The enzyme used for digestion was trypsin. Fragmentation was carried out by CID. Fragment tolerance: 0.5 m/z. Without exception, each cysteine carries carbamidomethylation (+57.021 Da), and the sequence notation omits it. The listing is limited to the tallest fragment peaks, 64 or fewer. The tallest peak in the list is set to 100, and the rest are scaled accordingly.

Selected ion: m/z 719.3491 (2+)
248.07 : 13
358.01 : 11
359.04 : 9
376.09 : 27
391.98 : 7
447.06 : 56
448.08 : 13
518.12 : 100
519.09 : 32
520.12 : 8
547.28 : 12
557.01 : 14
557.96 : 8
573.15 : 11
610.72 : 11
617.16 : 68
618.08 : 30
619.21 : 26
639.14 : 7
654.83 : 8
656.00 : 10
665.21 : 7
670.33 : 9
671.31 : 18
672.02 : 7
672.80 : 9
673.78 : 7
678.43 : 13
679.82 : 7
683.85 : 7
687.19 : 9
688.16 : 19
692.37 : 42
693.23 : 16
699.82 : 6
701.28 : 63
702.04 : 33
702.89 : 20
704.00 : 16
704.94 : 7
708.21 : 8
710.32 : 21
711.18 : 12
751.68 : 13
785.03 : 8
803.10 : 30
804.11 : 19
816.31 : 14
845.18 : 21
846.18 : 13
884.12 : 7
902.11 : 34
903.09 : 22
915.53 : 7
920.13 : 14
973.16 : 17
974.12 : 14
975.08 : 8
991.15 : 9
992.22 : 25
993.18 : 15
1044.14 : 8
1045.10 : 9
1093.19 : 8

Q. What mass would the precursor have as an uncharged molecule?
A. 1436.684 Da. Working: subtract the proton mass 1.00728 from the m/z, then multiply by 2.

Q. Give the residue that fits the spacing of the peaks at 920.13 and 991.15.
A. Taking the difference yields 71.02, in agreement with alanine (A), residue mass 71.04.

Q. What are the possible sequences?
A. EAGTTM[Oxidation]DVVAAQTK (high)

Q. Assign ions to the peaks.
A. y2+ (248.07); y3+ (376.09); y4+ (447.06); y5+ (518.12); y6+ (617.16); y13++ (654.83); b9+ (920.13); b10+ (991.15); y3-H2O+ (358.01); b8-H2O+ (803.10); prec-H2O++ (710.32); y4+ isotope (448.08); y5+ isotope (519.09); y6+ isotope (618.08); b8-H2O+ isotope (804.11)

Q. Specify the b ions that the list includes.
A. b9 and b10.

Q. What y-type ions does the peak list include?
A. y2, y3, y4, y5, y6 and y13.